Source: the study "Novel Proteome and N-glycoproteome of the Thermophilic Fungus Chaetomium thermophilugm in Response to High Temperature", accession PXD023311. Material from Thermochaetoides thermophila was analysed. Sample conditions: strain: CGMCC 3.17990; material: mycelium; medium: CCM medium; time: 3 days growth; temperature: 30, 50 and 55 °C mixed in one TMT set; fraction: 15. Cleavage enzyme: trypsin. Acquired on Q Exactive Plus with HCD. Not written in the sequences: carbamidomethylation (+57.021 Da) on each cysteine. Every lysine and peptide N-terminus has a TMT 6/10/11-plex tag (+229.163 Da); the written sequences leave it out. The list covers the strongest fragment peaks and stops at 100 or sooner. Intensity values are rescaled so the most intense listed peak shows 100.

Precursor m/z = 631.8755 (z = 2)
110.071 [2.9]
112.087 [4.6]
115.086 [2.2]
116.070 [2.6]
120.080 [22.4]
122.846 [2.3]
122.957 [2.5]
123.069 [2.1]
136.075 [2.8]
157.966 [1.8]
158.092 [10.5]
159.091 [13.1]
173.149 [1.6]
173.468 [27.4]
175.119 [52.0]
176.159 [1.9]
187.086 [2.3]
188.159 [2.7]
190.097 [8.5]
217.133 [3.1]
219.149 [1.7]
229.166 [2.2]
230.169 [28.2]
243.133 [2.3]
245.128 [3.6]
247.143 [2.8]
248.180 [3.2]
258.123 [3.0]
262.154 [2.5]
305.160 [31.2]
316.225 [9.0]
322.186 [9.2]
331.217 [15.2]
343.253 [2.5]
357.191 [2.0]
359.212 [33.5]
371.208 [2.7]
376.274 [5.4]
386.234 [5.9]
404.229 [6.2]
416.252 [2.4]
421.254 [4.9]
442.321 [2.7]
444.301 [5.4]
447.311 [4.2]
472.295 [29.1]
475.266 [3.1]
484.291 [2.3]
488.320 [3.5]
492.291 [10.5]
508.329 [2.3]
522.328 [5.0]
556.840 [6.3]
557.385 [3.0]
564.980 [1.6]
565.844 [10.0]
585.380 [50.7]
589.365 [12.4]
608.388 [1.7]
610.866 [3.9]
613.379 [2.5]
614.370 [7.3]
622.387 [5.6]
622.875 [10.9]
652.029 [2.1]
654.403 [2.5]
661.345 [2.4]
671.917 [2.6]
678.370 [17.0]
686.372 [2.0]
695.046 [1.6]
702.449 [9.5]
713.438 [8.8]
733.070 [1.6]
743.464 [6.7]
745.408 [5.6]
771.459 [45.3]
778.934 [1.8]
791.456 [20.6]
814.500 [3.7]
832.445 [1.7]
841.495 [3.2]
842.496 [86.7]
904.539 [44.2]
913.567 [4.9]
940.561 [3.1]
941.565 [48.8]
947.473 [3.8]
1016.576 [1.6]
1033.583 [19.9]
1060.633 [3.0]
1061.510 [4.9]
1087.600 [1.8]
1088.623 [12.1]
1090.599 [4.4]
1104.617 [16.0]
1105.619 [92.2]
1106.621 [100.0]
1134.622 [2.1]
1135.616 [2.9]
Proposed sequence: ELLWAVFR (confidence 99%)
Mods: only the fixed ones; Calculated mass: 1261.7386 Da; Mass error: -1.7 ppm; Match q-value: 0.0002; Source protein: Glutamyl-tRNA(Gln) amidotransferase subunit B, mitochondrial (CTHT_0000490, G0RXV1); Position in protein: 515-522; Organism: Chaetomium thermophilum; Measured neutral mass: 1261.736 Da
What each peak is:
- Imm-R-NH3, 112.087
- Imm-F, 120.080
- y1-NH3, 158.092
- Imm-W, 159.091
- y1, 175.119
- internal-VF-CO, 219.149
- tag ion, 230.169
- internal-VF, 247.143
- internal-WA, 258.123
- y2-NH3, 305.160
- y2, 322.186
- a1, 331.217
- internal-WAV, 357.191
- b1, 359.212
- internal-LWA, 371.208
- y3-NH3, 404.229
- y3, 421.254
- a2, 444.301
- b2, 472.295
- y4-NH3, 475.266
- internal-LLWA, 484.291
- y4, 492.291
- a3, 557.385
- b3, 585.380
- p-H2O++, 622.875
- y5-NH3, 661.345
- y5, 678.370
- a4, 743.464
- b4, 771.459
- y6, 791.456
- a5, 814.500
- b5, 842.496
- y7, 904.539
- a6, 913.567
- b6, 941.565
- a7, 1060.633
- b7, 1088.623